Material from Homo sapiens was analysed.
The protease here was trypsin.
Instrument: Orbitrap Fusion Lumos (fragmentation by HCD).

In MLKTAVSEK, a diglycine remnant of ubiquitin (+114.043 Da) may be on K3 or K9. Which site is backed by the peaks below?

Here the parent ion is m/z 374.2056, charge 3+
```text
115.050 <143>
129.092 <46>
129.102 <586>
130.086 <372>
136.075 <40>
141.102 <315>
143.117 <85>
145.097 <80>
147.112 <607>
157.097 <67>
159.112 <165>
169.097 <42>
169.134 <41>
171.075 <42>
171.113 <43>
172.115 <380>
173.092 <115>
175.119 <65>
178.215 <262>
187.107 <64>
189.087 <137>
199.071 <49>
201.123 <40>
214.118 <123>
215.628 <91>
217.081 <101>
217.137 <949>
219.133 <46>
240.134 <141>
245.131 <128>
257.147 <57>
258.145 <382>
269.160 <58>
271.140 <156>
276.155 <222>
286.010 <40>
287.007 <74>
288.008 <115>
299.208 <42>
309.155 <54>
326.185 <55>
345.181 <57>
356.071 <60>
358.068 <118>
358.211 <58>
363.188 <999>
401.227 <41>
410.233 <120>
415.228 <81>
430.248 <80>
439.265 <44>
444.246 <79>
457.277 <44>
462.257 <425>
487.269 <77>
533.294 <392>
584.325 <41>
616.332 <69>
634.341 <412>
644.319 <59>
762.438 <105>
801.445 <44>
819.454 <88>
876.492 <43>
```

The observation of y1 at 147.112, y3 at 363.188 and y4 at 462.257 is consistent with K3 and inconsistent with K9. site: K3 | peptide: MLK(+114.04)TAVSEK.

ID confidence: confident
Explained peaks: y1 147.112, y2 276.155, y3 363.188, y4 462.257, y5 533.294, y6 634.341, b2 245.131, b3 487.269, y1-18 129.102, y1-17 130.086, y2-18 258.145, y3-18 345.181, y3-18^2+ 173.092, y4-18 444.246, y6-18 616.332, a2 217.137, internal AV-28 143.117, internal VS-28 159.112, internal VS-18 169.097, internal AV 171.113, internal VS 187.107, internal SE-28 189.087, internal SE-18 199.071, internal SE 217.081, internal K(+114.04)TA 415.228, internal LK(+114.04)T-18 439.265, internal LK(+114.04)T 457.277